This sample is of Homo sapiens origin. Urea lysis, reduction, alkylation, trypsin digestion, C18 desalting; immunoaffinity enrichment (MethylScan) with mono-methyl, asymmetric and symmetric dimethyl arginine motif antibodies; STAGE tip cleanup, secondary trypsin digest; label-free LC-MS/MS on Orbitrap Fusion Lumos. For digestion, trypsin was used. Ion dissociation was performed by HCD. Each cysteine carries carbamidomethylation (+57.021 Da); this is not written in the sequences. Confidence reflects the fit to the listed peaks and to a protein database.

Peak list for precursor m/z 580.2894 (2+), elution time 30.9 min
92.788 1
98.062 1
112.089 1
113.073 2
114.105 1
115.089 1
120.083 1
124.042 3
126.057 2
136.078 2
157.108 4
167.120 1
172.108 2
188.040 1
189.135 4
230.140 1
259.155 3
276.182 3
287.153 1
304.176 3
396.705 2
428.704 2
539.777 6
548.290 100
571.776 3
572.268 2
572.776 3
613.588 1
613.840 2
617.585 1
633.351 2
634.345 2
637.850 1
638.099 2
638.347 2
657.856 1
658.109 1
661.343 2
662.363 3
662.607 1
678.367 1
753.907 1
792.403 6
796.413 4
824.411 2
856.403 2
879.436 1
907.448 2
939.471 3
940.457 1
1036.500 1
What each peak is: 120.083: imm(F); 136.078: imm(Y); 172.108: y1-NH3; 189.135: y1; 276.182: a2; 287.153: b2-NH3; 304.176: b2; 396.705: y6-CH4SO²⁺; 428.704: y6²⁺; 548.290: precursor-CH4SO²⁺; 571.776: precursor-NH3²⁺; 633.351: a5; 661.343: b5; 792.403: y6-CH4SO; 796.413: a6; 824.411: b6; 856.403: y6; 907.448: b7-CH4SO; 939.471: y7-CH4SO
Putative peptide: RFPPYYM(+15.99)R(+14.02)
Match confidence: probable, 90%
Mods: oxidation on M7 and methylation on R8
Theoretical neutral mass: 1158.5644 Da
Error: -0.2 ppm
Share of listed intensity explained: 71%
Cleavages seen: 4 of 7
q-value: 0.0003
Residues whose order the peaks leave open: R1-F2, P3-Y5